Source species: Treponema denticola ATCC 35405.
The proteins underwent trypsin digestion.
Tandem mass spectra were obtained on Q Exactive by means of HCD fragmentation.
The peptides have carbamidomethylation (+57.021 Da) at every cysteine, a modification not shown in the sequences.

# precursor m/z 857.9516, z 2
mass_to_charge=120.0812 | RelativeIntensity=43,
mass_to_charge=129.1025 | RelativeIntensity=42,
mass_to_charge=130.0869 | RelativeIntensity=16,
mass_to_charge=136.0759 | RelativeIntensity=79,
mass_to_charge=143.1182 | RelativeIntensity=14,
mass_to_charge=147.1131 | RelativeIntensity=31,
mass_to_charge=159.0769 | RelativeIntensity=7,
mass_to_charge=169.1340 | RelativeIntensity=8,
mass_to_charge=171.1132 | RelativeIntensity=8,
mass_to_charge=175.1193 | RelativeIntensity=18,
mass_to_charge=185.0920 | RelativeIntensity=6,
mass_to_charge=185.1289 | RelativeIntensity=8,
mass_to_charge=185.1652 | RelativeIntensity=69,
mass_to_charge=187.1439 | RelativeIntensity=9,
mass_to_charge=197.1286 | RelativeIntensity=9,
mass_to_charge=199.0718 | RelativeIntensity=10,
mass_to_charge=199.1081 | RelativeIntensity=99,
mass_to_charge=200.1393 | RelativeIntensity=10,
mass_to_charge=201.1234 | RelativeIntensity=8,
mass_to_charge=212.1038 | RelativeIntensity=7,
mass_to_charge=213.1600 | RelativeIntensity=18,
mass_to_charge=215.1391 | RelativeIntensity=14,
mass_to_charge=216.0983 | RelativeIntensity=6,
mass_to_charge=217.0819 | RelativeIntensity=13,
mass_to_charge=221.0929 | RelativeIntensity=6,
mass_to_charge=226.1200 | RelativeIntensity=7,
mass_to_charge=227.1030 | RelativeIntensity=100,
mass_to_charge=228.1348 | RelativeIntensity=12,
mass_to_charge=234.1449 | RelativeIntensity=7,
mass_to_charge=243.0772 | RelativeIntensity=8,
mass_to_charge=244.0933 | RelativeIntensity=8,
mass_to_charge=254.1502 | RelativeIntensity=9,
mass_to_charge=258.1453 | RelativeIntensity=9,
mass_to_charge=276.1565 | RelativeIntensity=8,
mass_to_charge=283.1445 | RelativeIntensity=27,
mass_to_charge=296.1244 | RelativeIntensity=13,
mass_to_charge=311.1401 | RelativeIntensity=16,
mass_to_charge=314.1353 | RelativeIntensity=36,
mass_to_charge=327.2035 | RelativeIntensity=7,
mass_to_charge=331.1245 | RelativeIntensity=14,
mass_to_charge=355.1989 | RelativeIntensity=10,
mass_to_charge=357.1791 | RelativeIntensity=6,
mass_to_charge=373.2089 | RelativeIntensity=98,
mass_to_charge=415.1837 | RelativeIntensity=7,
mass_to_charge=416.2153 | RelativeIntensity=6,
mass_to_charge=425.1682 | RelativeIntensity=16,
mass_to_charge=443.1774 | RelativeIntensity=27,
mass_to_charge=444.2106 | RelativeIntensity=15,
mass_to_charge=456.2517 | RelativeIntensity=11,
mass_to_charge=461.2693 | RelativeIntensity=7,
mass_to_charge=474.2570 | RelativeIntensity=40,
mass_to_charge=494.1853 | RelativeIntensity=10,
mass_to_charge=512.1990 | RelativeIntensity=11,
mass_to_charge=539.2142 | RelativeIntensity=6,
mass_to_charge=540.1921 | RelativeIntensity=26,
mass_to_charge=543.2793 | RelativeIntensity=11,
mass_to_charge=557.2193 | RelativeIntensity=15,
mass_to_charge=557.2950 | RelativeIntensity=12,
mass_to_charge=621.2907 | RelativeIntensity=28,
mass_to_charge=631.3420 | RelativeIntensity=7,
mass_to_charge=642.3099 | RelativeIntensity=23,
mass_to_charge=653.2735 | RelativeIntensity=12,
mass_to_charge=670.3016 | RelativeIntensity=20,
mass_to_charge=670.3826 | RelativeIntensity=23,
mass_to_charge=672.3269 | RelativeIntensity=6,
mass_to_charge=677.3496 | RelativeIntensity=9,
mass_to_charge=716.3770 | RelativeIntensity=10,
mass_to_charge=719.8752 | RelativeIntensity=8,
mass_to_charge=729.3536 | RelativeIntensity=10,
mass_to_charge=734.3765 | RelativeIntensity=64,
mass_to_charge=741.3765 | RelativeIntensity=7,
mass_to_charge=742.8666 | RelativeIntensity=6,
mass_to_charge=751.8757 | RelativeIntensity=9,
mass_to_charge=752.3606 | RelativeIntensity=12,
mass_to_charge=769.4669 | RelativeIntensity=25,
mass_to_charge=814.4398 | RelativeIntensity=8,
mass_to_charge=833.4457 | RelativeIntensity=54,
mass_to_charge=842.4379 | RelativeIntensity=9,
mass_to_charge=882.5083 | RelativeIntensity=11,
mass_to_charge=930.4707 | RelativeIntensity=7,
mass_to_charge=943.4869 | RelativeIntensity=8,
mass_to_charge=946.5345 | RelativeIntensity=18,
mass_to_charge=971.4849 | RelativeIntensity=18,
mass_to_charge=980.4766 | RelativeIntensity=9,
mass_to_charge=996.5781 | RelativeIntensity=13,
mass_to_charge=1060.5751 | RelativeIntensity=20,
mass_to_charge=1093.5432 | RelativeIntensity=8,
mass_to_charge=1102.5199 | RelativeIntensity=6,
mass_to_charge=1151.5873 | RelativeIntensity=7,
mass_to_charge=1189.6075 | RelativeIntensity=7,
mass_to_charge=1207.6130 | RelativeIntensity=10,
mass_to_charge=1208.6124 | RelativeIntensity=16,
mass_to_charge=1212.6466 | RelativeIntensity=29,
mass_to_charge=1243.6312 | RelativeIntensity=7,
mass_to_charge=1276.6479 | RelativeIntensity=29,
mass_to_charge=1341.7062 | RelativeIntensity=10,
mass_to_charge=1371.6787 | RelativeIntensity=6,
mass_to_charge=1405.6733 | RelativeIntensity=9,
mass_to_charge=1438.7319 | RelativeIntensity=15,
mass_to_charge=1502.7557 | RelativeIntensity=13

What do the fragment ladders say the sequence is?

The 2+ precursor ion, m/z 857.9516, has neutral mass 1713.889 Da.

y-ion ladder, read starting at the C-terminus, from H2O plus a proton (19.018):
y1 147.1131: +128.0953 = K
y2 276.1565: +129.0434 = E
y3 373.2089: +97.0524 = P
y4 474.2570: +101.0481 = T
y5 621.2907: +147.0337 = M(+15.99)
y6 734.3765: +113.0858 = L/I
y7 833.4457: +99.0692 = V
y8 946.5345: +113.0888 = L/I
y9 1060.5751: +114.0406 = N
y10 1189.6075: +129.0324 = E
y11 1276.6479: +87.0404 = S
y13 1502.7557: +226.1078 = a gap that could be E + P
From: last y ion; to: whole peptide (MH+); difference: 212.14 = a gap that could be L/I + V

That gives (212.14 Da)(226.1078 Da)SENLVLM[+15.9949]TPEK; these steps do not settle the rest. Leu and Ile weigh the same, so both are written L.

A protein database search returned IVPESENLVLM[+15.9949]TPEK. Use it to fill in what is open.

The gap of 212.14 is IV, calculated 212.152.
The gap of 226.1078 is PE, calculated 226.095.
Its calculated mass is 1713.886 Da, and the precursor gives 1713.889.

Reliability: 0.99
Fragment annotation: y3 at 373.2089 | a2 at 185.1652 | y6 at 734.3765 | y7 at 833.4457 | y1-H2O at 129.1025 | y4 at 474.2570 | internal PES at 314.1353 | y1 at 147.1131 | y11 at 1276.6479 | y11-CH4SO at 1212.6466 | y5 at 621.2907 | internal PESE at 443.1774 | y6-CH4SO at 670.3826 | y9 at 1060.5751 | internal PESENL at 670.3016 | y8 at 946.5345 | b2 at 213.1600 | y1-NH3 at 130.0869 | internal PESEN at 557.2193 | internal SENL at 444.2106 | internal SEN at 331.1245 | internal PES-H2O at 296.1244 | y9-CH4SO at 996.5781 | y13 at 1502.7557 | y5-CH4SO at 557.2950 | y3-H2O at 355.1989 | y13++ at 751.8757 | y2-H2O at 258.1453 | y13-CH4SO++ at 719.8752 | y2 at 276.1565 | internal NLV at 327.2035 | y10 at 1189.6075 | y13-H2O++ at 742.8666 | internal ENL at 357.1791